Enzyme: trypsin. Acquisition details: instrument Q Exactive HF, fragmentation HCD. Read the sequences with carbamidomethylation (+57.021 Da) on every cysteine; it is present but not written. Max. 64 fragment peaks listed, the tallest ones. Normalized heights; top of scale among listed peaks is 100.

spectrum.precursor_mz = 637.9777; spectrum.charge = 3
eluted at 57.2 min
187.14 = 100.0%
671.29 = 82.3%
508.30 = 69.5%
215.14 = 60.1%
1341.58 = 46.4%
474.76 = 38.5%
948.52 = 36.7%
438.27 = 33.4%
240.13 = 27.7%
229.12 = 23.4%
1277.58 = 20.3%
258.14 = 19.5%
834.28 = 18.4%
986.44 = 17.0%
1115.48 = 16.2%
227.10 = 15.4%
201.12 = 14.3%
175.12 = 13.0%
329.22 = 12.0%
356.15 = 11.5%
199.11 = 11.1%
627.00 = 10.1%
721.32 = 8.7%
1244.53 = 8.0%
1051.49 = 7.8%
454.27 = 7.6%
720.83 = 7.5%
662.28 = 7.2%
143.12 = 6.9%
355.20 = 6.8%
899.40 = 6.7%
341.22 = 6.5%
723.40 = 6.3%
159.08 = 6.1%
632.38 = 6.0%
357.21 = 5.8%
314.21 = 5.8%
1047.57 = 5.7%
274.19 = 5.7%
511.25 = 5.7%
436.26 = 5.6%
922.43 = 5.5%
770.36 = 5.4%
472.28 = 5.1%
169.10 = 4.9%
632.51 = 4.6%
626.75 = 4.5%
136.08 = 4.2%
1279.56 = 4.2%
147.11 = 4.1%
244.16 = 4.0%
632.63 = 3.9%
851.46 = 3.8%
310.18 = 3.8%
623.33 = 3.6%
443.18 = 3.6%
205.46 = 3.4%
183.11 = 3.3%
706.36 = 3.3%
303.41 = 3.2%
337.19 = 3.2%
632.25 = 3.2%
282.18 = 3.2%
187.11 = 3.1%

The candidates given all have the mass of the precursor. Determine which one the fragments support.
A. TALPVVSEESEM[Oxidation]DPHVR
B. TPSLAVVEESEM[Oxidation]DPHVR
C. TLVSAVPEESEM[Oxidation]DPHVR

Option: C; peptide: TLVSAVPEESEM[Oxidation]DPHVR. Matches (b and y ions) = 9 for A, 10 for B and 15 for C.

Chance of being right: 99%
Ions assigned: 175.12 is y1, 274.19 is y2, 508.30 is y4, 623.33 is y5, 770.36 is y6, 899.40 is y7, 986.44 is y8, 1115.48 is y9, 1244.53 is y10, 1341.58 is y11, 671.29 is y11^2, 720.83 is y12^2, 215.14 is b2, 314.21 is b3, 472.28 is b5, 706.36 is y6-CH4SO, 1051.49 is y9-CH4SO, 1277.58 is y11-CH4SO, 454.27 is b5-H2O, 187.14 is a2, 159.08 is int SA, 169.10 is int VS-H2O, 187.11 is int VS, 199.11 is int PE-CO, 227.10 is int PE, 240.13 is int VSA-H2O, 258.14 is int VSA, 355.20 is int SAVP, 356.15 is int PEE, 357.21 is int VSAV, 443.18 is int PEES, 721.32 is y12^2+i